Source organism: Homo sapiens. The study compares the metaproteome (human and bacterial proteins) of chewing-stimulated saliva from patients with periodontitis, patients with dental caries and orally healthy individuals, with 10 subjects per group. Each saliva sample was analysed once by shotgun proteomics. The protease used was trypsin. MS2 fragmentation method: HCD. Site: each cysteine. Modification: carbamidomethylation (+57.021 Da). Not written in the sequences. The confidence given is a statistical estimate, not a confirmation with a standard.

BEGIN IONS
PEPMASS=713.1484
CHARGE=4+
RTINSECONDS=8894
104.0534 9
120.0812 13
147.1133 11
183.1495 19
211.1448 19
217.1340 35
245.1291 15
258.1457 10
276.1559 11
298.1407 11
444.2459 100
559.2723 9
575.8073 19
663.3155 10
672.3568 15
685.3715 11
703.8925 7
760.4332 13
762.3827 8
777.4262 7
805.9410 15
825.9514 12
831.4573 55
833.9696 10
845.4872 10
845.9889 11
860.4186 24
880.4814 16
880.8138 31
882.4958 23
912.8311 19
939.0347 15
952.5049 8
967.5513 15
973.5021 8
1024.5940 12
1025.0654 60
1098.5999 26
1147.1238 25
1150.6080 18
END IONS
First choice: LPFPIIDDRNRELAILLGMLDPAEK 99%
Modified residues: none | Theoretical neutral mass: 2848.5521 Da | Order not fixed by the main ion series: P4-D7, D8-A14, G18-M19, P22-A23
Marked peaks: 104.0534 Imm-M, 120.0812 Imm-F, 147.1133 y1, 183.1495 a2, 211.1448 b2, 217.1340 int. PF-28, 245.1291 int. PF, 258.1457 y2-18, 276.1559 y2, 298.1407 int. PAE, 444.2459 y4, 559.2723 y5, 672.3568 y6, 685.3715 y18^3, 825.9514 b14^2, 831.4573 y22^3, 860.4186 y8, 880.4814 y23^3, 880.8138 y23^3 isotope, 882.4958 b15^2, 912.8311 y24^3, 939.0347 b16^2, 973.5021 y9